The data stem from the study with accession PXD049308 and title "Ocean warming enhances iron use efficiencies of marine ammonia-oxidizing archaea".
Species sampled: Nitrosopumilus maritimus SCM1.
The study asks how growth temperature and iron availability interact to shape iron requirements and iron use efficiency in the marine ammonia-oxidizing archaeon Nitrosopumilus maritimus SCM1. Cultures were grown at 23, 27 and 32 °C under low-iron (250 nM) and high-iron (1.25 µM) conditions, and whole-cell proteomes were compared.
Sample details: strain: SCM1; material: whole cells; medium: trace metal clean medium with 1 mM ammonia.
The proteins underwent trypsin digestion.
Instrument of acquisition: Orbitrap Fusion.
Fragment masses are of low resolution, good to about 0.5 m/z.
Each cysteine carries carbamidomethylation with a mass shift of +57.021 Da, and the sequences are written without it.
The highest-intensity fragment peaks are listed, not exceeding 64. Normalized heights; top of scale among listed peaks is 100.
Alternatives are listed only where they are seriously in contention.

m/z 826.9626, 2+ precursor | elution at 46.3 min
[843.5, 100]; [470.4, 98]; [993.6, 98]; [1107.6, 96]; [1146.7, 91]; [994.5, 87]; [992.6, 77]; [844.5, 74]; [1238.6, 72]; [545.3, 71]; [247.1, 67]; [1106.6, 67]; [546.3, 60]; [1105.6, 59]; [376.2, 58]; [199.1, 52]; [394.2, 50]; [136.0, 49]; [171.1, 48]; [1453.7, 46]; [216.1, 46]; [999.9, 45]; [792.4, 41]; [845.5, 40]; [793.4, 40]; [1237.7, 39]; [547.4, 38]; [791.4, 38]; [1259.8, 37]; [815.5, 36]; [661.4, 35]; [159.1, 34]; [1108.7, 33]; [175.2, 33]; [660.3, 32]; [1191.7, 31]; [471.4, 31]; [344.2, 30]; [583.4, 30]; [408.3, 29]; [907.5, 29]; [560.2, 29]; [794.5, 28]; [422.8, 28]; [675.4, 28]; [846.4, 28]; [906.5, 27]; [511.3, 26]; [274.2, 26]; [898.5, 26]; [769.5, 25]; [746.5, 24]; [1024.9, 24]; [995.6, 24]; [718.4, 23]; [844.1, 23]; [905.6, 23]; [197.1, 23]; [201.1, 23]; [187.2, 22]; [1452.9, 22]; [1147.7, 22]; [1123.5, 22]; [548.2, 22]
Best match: YTEIFTESVLPIIK
Probability: 0.99
Other contenders: n/a
Chemical formula: C79H125N15O23 | Monoisotopic mass: 1651.9073 Da | Intensity explained: 21% | Bond coverage: 7 of 13 | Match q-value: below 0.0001 | Protein match: histidine kinase (Nmar_1349, A9A2K6) | Precursor neutral mass: 1651.911 Da | Order not shown by the fragments: Y1-E3, S8-V9, P11-K14
Fragment matches:
[843.5, 100] (?); [470.4, 98] (y4); [993.6, 98] (?); [1107.6, 96] (?); [1146.7, 91] (y10); [994.5, 87] (?); [992.6, 77] (?); [844.5, 74] (?); [1238.6, 72] (?); [545.3, 71] (?); [247.1, 67] (b2-H2O); [1106.6, 67] (?); [546.3, 60] (?); [1105.6, 59] (?); [376.2, 58] (b3-H2O); [199.1, 52] (?); [394.2, 50] (b3); [136.0, 49] (?); [171.1, 48] (?); [1453.7, 46] (?); [216.1, 46] (?); [999.9, 45] (y9); [792.4, 41] (?); [845.5, 40] (?); [793.4, 40] (?); [1237.7, 39] (?); [547.4, 38] (?); [791.4, 38] (?); [1259.8, 37] (y11); [815.5, 36] (?); [661.4, 35] (?); [159.1, 34] (?); [1108.7, 33] (?); [175.2, 33] (?); [660.3, 32] (?); [1191.7, 31] (?); [471.4, 31] (y4 13C); [344.2, 30] (?); [583.4, 30] (y5); [408.3, 29] (?); [907.5, 29] (?); [560.2, 29] (?); [794.5, 28] (?); [422.8, 28] (?); [675.4, 28] (?); [846.4, 28] (?); [906.5, 27] (?); [511.3, 26] (?); [274.2, 26] (?); [898.5, 26] (y8); [769.5, 25] (y7); [746.5, 24] (?); [1024.9, 24] (?); [995.6, 24] (?); [718.4, 23] (?); [844.1, 23] (?); [905.6, 23] (?); [197.1, 23] (?); [201.1, 23] (?); [187.2, 22] (?); [1452.9, 22] (?); [1147.7, 22] (y10 13C); [1123.5, 22] (?); [548.2, 22] (?)